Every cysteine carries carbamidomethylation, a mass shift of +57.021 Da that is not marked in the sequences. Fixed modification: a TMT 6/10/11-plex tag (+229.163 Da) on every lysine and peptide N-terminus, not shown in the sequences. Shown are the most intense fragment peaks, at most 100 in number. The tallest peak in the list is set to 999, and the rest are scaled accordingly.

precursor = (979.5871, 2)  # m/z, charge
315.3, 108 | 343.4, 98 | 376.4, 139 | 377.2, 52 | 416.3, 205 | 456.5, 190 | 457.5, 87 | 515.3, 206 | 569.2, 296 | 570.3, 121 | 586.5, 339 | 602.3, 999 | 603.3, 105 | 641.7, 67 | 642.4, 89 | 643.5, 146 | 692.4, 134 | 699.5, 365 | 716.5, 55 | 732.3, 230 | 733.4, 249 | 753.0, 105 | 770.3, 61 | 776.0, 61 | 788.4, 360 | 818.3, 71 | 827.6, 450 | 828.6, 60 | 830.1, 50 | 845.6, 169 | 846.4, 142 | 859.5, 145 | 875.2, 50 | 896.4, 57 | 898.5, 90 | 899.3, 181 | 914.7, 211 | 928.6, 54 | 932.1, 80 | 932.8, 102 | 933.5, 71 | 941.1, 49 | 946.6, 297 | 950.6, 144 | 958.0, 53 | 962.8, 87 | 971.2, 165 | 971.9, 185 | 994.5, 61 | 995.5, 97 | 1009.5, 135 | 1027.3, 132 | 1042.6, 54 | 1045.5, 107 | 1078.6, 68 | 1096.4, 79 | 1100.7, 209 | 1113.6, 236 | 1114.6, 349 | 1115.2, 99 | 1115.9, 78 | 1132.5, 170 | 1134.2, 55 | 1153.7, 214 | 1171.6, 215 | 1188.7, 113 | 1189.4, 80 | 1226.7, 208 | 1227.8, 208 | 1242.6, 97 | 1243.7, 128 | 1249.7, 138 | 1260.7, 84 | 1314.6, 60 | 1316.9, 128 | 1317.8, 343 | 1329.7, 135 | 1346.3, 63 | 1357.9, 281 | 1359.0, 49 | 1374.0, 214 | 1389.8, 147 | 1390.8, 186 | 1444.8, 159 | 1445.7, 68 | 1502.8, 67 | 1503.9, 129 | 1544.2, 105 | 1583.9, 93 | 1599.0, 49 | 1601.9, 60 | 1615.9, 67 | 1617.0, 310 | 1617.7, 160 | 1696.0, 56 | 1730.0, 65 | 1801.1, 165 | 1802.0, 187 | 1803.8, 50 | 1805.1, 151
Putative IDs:
1. ILLYISQQQPVTVAR: almost certain
Formula: C87[13C]4H153N22[15N]O24; Explained intensity: 25%; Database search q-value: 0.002; Measured neutral mass: 1957.160 Da; Residues the ladder does not order: P10-R15
Peak annotations: a1+ at 315.3, b1+ at 343.4, b2+ at 456.5, b3+ at 569.2, b3+ isotope at 570.3, y6+ at 642.4, b4+ at 732.3, y7+ at 770.3, b5-H2O+ at 827.6, b5-H2O+ isotope at 828.6, b5+ at 845.6, y8+ at 898.5, b6-H2O+ at 914.7, b6+ at 932.8, y9-NH3+ at 1009.5, b7-H2O+ at 1042.6, y10+ at 1113.6, b8-NH3+ at 1171.6, b8+ at 1188.7, y11+ at 1226.7, b9+ at 1316.9, y12+ at 1389.8, y13+ at 1502.8, y14-NH3+ at 1599.0, y14+ at 1615.9, b13-NH3+ at 1696.0

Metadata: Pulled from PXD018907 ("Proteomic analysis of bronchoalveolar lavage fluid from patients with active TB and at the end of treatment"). The analysed material came from Homo sapiens. Recorded for this sample: material: bronchoalveolar lavage fluid supernatant; mixed groups: active TB pretreatment and end of treatment in one TMT set; extract: albumin and IgG depleted, C18 StageTip fractionated peptides; fraction: fraction 10. The protease here was trypsin. Data were collected with CID fragmentation on Orbitrap Fusion Lumos. Fragment masses are of low resolution, good to about 0.5 m/z.